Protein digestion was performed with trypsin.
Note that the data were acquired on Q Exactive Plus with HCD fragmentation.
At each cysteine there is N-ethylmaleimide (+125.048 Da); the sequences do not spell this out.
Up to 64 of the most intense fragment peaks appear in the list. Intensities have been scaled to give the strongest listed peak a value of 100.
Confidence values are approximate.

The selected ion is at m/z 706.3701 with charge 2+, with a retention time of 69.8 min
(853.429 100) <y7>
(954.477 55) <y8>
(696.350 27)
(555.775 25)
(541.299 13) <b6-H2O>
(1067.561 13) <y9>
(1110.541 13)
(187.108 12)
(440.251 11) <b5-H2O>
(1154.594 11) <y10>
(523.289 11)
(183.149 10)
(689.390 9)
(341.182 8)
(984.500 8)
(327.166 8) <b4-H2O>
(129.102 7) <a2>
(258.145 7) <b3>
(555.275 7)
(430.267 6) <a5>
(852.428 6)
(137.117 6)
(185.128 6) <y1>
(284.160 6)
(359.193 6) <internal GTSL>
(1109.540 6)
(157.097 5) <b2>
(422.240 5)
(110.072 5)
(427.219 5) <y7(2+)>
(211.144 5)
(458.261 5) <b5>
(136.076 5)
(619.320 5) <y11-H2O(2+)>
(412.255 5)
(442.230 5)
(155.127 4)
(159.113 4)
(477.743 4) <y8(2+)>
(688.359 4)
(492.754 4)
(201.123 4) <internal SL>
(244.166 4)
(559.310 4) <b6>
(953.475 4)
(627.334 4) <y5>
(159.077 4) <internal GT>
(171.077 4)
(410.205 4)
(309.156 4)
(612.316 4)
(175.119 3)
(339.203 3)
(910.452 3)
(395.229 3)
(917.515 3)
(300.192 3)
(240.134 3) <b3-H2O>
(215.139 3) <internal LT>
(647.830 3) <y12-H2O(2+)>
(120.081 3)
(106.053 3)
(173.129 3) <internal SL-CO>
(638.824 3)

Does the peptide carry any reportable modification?
Yes, it has a heavy SILAC label on R13.

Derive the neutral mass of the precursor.
Using (m/z − 1.00728) × 2, the mass is 1410.726 Da.

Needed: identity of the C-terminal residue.
That is arginine (R).

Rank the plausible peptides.
VGTSLTPEEEALR(+10) [very strong]

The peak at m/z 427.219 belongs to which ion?
m/z 427.219, ion y7(2+), the last 7 residues (PEEEALR), charge 2+.